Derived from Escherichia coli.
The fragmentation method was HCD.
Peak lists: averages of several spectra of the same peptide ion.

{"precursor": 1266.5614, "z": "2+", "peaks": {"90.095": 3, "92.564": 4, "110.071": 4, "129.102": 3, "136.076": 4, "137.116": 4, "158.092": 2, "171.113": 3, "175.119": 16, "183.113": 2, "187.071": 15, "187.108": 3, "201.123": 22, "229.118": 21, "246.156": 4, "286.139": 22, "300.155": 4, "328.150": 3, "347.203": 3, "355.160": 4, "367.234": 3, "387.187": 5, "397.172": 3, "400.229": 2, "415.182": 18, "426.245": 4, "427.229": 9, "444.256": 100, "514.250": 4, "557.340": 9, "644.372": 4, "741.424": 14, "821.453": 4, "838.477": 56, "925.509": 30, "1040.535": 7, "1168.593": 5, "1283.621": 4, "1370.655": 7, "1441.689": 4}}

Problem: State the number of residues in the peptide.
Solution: 25 residues in total.

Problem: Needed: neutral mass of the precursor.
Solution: Neutral mass = 2 × (m/z − 1.00728) = 2531.108 Da.

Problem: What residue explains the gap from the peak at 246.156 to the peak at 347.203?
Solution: The difference is 101.047, which corresponds to threonine (T), residue mass 101.048.

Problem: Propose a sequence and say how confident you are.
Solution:
* DLGEVSGDSCQASN(deam)QDSPPSIPTAR (near certain, 99%)

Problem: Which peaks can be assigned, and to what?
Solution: y1-NH3 158.092; internal-LG 171.113; y1 175.119; internal-GE 187.071; internal-VS 187.108; a2 201.123; b2 229.118; y2 246.156; b3 286.139; internal-LGE 300.155; y3 347.203; a4 387.187; b4-H2O 397.172; b4 415.182; y4-H2O 426.245; y4-NH3 427.229; y4 444.256; b5 514.250; y5 557.340; y6 644.372; y7 741.424; y8-NH3 821.453; y8 838.477; y9 925.509; y10 1040.535; y11 1168.593; y12 1283.621; y13 1370.655; y14 1441.689

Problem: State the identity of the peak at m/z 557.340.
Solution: m/z 557.340 is labelled y5, which refers to the last 5 residues (IPTAR), charge 1+.

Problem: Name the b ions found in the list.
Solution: b2, b3, b4 and b5.

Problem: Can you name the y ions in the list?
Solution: y1, y2, y3, y4, y5, y6, y7, y8, y9, y10, y11, y12, y13 and y14.